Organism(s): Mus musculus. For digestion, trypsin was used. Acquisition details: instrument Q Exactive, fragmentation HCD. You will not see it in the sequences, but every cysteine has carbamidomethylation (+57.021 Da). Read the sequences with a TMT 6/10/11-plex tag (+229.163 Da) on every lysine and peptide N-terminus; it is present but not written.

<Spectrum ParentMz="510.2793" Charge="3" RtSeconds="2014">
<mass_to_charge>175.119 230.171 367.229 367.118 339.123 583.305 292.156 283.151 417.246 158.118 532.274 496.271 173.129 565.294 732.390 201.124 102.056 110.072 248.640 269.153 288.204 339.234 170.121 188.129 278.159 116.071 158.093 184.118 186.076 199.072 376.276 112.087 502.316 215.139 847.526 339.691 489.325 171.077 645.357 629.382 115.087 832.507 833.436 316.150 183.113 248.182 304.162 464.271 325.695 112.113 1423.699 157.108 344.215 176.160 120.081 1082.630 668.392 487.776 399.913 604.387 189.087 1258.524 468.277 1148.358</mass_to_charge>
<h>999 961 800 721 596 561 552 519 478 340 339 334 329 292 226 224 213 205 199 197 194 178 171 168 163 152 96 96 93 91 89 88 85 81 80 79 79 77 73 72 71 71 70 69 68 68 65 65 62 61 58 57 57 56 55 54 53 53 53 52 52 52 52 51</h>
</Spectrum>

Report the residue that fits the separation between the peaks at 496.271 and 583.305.
Subtraction gives 87.034, which matches the residue mass of serine (S) (87.032).

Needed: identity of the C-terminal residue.
R, arginine.

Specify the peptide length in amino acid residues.
It has 11 residues.

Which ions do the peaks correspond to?
175.119 [y1], 230.171 [tag ion], 367.229 [b1], 583.305 [b3], 292.156 [b3 2+], 283.151 [b3-H2O 2+], 417.246 [y3], 532.274 [y4], 496.271 [b2], 173.129 [internal SL-CO], 565.294 [b3-H2O], 732.390 [y6], 201.124 [internal SL], 102.056 [immonium E], 110.072 [immonium H], 248.640 [b2 2+], 339.234 [a1], 158.093 [y1-NH3], 184.118 [b1 2+], 112.087 [immonium R-NH3], 215.139 [internal LT], 339.691 [b4-H2O 2+], 171.077 [internal TS-H2O], 645.357 [y5], 833.436 [y7], 316.150 [internal SLN[+0.9840]], 183.113 [internal SL-H2O], 304.162 [y2], 157.108 [y1-H2O], 189.087 [internal TS], 468.277 [a2]

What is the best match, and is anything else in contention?
HESLTSLN[+0.9840]LER - secure, 99%